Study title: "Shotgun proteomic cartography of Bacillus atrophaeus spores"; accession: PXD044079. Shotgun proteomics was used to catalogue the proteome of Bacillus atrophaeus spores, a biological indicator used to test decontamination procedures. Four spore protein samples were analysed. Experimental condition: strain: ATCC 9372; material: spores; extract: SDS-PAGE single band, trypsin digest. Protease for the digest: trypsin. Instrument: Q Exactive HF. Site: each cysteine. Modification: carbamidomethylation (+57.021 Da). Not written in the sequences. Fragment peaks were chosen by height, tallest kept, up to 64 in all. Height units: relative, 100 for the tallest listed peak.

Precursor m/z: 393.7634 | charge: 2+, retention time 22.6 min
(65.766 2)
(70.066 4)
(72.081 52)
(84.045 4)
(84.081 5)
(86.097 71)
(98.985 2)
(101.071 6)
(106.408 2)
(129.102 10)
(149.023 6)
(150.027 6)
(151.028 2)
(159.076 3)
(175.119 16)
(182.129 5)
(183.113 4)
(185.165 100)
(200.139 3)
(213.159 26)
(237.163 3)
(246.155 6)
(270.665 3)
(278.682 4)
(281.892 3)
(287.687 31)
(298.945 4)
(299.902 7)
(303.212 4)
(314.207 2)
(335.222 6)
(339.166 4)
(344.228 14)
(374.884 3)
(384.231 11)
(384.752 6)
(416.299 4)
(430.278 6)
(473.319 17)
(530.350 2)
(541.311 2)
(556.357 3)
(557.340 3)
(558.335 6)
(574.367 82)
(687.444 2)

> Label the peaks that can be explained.
175.119 = y1 +R, 303.212 = y2 +K, 416.299 = y3 +L, 473.319 = y4 +G, 237.163 = y4(2+), 574.367 = y5 +T, 287.687 = y5(2+), 687.444 = y6 +I, 344.228 = y6(2+), 213.159 = b2 +VI, 314.207 = b3 +T, 556.357 = y5-H2O, 557.340 = y5-NH3, 278.682 = y5-H2O(2+), 335.222 = y6-H2O(2+), 185.165 = a2, 159.076 = internal-TG, 72.081 = immonium V, 84.081 = immonium K-NH3, 86.097 = immonium L/I

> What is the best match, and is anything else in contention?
{"VITGLKR": "99%"}

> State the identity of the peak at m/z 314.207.
At m/z 314.207 the ion is b3, which denotes the first 3 residues (VIT), charge 1+.

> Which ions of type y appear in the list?
y1, y2, y3, y4, y5 and y6.

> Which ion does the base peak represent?
The ion a2 accounts for m/z 185.165: the first 2 residues (VI), charge 1+, minus CO.

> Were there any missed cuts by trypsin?
1, on the C-terminal side of K6.